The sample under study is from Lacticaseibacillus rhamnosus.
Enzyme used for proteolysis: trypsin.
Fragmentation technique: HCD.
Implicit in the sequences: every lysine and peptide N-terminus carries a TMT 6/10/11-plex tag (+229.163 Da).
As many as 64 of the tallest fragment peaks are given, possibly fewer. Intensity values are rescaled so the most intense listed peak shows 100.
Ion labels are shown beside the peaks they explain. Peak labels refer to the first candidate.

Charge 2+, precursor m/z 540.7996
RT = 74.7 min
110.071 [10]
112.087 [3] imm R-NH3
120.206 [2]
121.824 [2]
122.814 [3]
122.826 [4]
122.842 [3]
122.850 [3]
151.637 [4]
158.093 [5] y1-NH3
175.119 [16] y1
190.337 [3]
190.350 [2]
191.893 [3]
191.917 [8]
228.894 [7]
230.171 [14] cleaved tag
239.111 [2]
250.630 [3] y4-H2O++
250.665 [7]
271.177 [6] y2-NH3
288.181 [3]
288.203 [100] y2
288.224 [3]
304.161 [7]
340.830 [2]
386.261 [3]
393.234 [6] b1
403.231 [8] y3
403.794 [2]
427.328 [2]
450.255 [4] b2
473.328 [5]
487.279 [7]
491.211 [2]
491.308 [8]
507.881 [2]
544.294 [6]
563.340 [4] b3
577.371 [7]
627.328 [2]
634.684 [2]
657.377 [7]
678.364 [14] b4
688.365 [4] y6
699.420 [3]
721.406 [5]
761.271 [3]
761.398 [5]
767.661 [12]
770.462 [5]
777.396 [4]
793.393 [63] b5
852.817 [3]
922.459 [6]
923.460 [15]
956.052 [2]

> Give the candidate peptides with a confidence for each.
YGIDDIR - 95%

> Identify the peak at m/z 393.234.
At m/z 393.234 the ion is b1, which denotes the first residue (Y), charge 1+.

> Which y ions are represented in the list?
y1, y2, y3 and y6.